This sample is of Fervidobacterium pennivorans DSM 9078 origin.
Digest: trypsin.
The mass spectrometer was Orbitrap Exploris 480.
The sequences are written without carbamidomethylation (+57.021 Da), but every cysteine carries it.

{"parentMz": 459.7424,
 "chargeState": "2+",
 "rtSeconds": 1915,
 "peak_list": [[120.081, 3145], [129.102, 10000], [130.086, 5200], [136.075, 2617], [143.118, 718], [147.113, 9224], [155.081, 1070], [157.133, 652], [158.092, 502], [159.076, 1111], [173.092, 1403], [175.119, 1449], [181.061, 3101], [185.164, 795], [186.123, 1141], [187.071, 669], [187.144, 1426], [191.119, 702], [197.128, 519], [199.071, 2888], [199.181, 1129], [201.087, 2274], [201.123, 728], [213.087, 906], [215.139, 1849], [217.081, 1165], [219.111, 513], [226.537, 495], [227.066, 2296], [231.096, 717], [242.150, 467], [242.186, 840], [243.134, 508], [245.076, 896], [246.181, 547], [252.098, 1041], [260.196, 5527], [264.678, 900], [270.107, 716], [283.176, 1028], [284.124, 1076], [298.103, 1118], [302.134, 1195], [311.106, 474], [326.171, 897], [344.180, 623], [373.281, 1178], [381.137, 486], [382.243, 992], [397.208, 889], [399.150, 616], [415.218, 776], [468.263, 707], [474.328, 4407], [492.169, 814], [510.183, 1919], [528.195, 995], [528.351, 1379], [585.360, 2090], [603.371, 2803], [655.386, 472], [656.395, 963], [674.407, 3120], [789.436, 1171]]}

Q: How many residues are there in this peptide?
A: Residue count: 8.

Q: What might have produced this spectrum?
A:
1. EDAETIIK - 0.99

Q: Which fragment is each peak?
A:
- y1-H2O, 129.102
- y1, 147.113
- y2, 260.196
- y1-NH3, 130.086
- y4, 474.328
- y6, 674.407
- y5, 603.371
- b2-H2O, 227.066
- internal-AE, 201.087
- y5-H2O, 585.360
- internal-TI, 215.139
- internal-TI-CO, 187.144
- internal-AE-CO, 173.092
- internal-AET, 302.134
- y3, 373.281
- y7, 789.436
- a2, 217.081
- b3-H2O, 298.103
- internal-DA-CO, 159.076
- internal-AET-H2O, 284.124
- b5-H2O, 528.195
- y6-H2O, 656.395
- internal-ET-H2O, 213.087
- internal-ETI-H2O, 326.171
- b2, 245.076
- y2-H2O, 242.186
- internal-AETI, 415.218
- internal-ET, 231.096
- internal-DA, 187.071
- internal-ETI, 344.180
- internal-TI-H2O, 197.128

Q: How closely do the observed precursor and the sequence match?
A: The theoretical m/z is 459.7426, which gives an error of -0.4 ppm.

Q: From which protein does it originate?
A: Ribonuclease Y (rny, H9UDW2), residues 42 to 49.

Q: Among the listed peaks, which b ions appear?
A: b2.

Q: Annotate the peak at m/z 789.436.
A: Assignment for m/z 789.436: y7, i.e. the last 7 residues (DAETIIK), charge 1+.